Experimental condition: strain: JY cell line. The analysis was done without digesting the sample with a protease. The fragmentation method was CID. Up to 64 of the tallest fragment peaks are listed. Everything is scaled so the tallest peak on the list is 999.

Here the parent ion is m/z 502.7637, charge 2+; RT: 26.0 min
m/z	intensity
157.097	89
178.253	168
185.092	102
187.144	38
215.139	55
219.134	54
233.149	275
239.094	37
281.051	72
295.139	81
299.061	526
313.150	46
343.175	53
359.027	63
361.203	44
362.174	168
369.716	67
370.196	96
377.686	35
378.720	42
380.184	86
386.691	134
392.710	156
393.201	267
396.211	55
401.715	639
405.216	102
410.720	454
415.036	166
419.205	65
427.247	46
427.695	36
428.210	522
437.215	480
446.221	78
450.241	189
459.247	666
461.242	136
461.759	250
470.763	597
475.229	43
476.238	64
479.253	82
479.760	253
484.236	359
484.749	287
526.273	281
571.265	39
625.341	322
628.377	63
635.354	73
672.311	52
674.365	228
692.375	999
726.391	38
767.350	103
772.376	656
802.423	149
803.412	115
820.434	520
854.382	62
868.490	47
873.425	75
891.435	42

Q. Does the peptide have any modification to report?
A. Yes - oxidation on M7.

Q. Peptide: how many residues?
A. 9 residues long.

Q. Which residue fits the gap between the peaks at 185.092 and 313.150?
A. Between the peaks lies a gap of 128.058, matching glutamine (Q), for which the residue mass is 128.059.

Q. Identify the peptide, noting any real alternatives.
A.
1. SPQGRVM[+15.9949]TI (99%)

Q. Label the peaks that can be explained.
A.
233.15 y2
380.18 y3
479.25 y4
635.35 y5
692.38 y6
820.43 y7
410.72 y7^2
459.25 y8^2
185.09 b2
313.15 b3
526.27 b5
625.34 b6
772.38 b7
386.69 b7^2
873.43 b8
437.22 b8^2
215.14 y2-H2O
362.17 y3-H2O
461.24 y4-H2O
628.38 y6-CH4SO
674.37 y6-H2O
802.42 y7-H2O
803.41 y7-NH3
378.72 y7-CH4SO^2
401.72 y7-H2O^2
427.25 y8-CH4SO^2
450.24 y8-H2O^2
295.14 b3-H2O
377.69 b7-H2O^2
428.21 b8-H2O^2
157.10 a2
470.76 p-CH4SO^2

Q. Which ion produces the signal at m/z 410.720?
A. m/z 410.720 is due to y7^2, that is, the last 7 residues (QGRVMTI), charge 2+.